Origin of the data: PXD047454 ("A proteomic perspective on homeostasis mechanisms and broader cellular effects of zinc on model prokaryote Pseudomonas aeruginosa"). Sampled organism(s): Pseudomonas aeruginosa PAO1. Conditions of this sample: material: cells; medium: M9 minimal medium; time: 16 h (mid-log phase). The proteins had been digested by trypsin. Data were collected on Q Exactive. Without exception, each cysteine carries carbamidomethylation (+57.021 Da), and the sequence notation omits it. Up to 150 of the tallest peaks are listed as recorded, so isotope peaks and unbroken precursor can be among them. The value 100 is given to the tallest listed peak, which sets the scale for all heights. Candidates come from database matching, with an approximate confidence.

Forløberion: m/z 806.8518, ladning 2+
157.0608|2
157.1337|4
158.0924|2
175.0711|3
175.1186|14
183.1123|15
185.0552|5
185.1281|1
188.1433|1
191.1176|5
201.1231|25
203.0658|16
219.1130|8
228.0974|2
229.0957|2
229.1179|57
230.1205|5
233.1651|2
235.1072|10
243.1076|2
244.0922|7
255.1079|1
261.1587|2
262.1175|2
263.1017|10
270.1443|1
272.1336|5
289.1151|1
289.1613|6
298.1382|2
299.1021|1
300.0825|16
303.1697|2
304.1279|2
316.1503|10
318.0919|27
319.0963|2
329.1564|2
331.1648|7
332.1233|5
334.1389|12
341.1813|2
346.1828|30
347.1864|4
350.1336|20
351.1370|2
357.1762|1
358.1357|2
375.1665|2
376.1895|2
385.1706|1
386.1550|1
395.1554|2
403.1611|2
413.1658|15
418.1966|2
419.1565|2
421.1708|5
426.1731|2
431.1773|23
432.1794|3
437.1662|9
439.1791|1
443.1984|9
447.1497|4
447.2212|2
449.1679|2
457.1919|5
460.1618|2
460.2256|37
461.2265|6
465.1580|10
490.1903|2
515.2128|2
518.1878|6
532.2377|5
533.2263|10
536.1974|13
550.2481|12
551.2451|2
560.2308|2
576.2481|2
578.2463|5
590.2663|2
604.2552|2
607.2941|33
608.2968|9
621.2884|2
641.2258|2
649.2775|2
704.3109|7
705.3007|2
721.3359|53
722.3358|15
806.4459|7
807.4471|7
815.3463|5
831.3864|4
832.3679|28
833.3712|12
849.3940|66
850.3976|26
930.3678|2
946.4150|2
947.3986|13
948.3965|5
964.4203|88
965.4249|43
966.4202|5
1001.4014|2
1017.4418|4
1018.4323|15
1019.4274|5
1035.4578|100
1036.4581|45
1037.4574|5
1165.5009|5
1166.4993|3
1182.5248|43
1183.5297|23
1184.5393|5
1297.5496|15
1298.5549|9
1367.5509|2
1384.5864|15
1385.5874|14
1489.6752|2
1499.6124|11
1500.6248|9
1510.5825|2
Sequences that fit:
1. LDSDFADQNFNGNR [0.99]
Mods: none
Molecular formula: C67H97N21O26
Monoisotopic mass: 1611.6914 Da
Mass error: -1.4 ppm
Share of listed intensity explained: 87%
Bonds covered: 13 of 13
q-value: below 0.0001
Protein match: Probable outer membrane protein (PA2760, Q9I083)
Location: 252-265
Taxon: Pseudomonas aeruginosa
Residues the ladder does not order: none
Peak annotations:
  158.0924 y1-NH3
  175.0711 internal DS-CO
  175.1186 y1
  185.0552 internal DS-H2O
  191.1176 internal FA-CO
  201.1231 a2
  203.0658 internal DS
  219.1130 internal FA
  229.1179 b2
  230.1205 b2 isotope
  235.1072 internal DF-CO
  243.1076 internal QN
  244.0922 internal DQ
  262.1175 internal NF
  263.1017 internal DF
  272.1336 y2-NH3
  289.1613 y2
  298.1382 b3-H2O
  300.0825 internal DSD-H2O
  316.1503 b3
  318.0919 internal DSD
  319.0963 internal DSD isotope
  329.1564 y3-NH3
  332.1233 internal SDF-H2O
  334.1389 internal DFA
  346.1828 y3
  347.1864 y3 isotope
  350.1336 internal SDF
  351.1370 internal SDF isotope
  358.1357 internal DQN
  413.1658 b4-H2O
  421.1708 internal SDFA
  431.1773 b4
  432.1794 b4 isotope
  443.1984 y4-NH3
  449.1679 internal DFAD
  460.2256 y4
  461.2265 y4 isotope
  465.1580 internal DSDF
  550.2481 a5
  560.2308 b5-H2O
  578.2463 b5
  590.2663 y5-NH3
  607.2941 y5
  608.2968 y5 isotope
  621.2884 a6
  649.2775 b6
  704.3109 y6-NH3
  721.3359 y6
  722.3358 y6 isotope
  832.3679 y7-NH3
  833.3712 y7-NH3 isotope
  849.3940 y7
  850.3976 y7 isotope
  946.4150 y8-H2O
  947.3986 y8-NH3
  948.3965 y8-NH3 isotope
  964.4203 y8
  965.4249 y8 isotope
  966.4202 y8 2nd isotope
  1017.4418 y9-H2O
  1018.4323 y9-NH3
  1019.4274 y9-NH3 isotope
  1035.4578 y9
  1036.4581 y9 isotope
  1037.4574 y9 2nd isotope
  1165.5009 y10-NH3
  1166.4993 y10-NH3 isotope
  1182.5248 y10
  1183.5297 y10 isotope
  1184.5393 y10 2nd isotope
  1297.5496 y11
  1298.5549 y11 isotope
  1367.5509 y12-NH3
  1384.5864 y12
  1385.5874 y12 isotope
  1499.6124 y13
  1500.6248 y13 isotope